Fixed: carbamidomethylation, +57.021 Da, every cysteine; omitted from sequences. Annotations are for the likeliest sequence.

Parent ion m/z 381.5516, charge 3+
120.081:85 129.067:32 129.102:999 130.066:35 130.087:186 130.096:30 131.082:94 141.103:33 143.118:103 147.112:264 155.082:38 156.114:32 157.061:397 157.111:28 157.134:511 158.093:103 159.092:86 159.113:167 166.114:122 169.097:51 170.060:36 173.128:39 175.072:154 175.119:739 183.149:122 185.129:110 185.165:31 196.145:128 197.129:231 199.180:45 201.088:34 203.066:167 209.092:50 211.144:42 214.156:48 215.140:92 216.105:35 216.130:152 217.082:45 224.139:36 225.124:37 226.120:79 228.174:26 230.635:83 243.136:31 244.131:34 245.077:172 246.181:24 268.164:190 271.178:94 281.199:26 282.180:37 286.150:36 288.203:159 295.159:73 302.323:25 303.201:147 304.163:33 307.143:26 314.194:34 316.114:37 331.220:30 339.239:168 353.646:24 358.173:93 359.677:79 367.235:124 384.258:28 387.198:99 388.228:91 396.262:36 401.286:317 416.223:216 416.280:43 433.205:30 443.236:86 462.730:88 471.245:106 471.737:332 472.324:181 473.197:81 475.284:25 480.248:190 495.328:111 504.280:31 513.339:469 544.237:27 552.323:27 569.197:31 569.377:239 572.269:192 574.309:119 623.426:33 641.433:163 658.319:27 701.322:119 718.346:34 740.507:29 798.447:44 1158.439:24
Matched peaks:
ion	m/z
y1-H2O	129.102
y1-NH3	130.087
y1	147.112
a2	175.072
b2	203.066
y2	246.181
y3	303.201
b6-NH3²⁺	307.143
y5	513.339
y6	641.433
y7	740.507
Best candidate: SDEAVKPLGVK, probable, 90%
Theoretical neutral mass: 1141.6343 Da
Share of listed intensity explained: 23%
Bonds covered: 7 of 10
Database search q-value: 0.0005
From protein: Fatty acid synthase (Fasn, P19096)
Organism: Mus musculus
Order not fixed by the main ion series: S1-D2, E3-A4, P7-L8

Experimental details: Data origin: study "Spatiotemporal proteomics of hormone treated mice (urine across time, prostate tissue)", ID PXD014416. Sample origin: Mus musculus. The sample: material: prostate; treatment: untreated; time: 8 weeks. The proteins were cleaved with trypsin. The instrument was Q Exactive, and the fragmentation method was HCD.